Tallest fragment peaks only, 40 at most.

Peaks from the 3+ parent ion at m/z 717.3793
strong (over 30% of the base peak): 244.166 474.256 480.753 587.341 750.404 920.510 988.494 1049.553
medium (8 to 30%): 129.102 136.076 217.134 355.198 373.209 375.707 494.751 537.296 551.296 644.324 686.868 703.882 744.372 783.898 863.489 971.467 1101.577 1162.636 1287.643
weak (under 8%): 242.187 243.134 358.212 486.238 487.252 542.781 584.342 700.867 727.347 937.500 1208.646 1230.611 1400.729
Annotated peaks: 244.166: y2; 373.209: y3; 474.256: y4; 587.341: y5; 750.404: y6; 375.707: y6++; 863.489: y7; 920.510: y8; 1049.553: y9; 1162.636: y10; 703.882: y12++; 783.898: y13++; 242.187: b2; 584.342: b5; 744.372: b6; 988.494: b8; 494.751: b8++; 1101.577: b9; 551.296: b9++; 1230.611: b10; 1287.643: b11; 644.324: b11++; 1400.729: b12; 700.867: b12++; 129.102: y1-H2O; 355.198: y3-H2O; 727.347: b6-NH3; 971.467: b8-NH3; 486.238: b8-NH3++; 542.781: b9-NH3++; 243.134: LE internal; 358.212: PFL internal; 136.076: immonium Y
Peptide: LKDLNC[Carbamidomethyl]PFLEGLYITEPK [99%]
Modifications: carbamidomethylation on C6; Calculated mass: 2149.1129 Da; Precursor error: +1.5 ppm; Explained intensity: 88%; Bonds covered: 12 of 17; Observed mass: 2149.116 Da

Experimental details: Recorded for this sample: run type: standard. Fragmentation | HCD. These are synthetic peptides, not a digest.